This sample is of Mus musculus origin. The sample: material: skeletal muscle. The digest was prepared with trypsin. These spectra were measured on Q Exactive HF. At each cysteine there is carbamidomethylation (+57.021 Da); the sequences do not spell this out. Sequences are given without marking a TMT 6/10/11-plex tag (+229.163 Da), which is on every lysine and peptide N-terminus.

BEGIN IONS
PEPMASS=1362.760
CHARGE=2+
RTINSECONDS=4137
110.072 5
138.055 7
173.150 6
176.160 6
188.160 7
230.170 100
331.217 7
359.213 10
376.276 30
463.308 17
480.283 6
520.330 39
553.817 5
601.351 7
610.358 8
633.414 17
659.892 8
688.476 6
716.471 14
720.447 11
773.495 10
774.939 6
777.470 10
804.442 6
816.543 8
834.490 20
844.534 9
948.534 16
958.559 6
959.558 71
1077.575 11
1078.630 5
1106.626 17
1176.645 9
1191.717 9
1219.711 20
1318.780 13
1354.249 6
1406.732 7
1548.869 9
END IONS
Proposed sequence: EKGADFLVTEVENGGSLGSK, probability 0.99
Mods: only the fixed ones
Elemental formula: C111[13C]12H201N26[15N]3O39
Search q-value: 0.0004
Neutral mass: 2723.505 Da
Order not fixed by the main ion series: T9-E10
Ions assigned: tag ion (230.170), a1 (331.217), b1 (359.213), y1 (376.276), y2 (463.308), y3 (520.330), KGAD internal (601.351), y4 (633.414), a2 (688.476), b2 (716.471), y5 (720.447), b3 (773.495), b10^2 (774.939), y6 (777.470), y7 (834.490), b4 (844.534), y8 (948.534), b5 (959.558), y9 (1077.575), a6 (1078.630), b6 (1106.626), y10 (1176.645), a7 (1191.717), b7 (1219.711), b8 (1318.780), parent-NH3^2 (1354.249), y12 (1406.732), b10 (1548.869)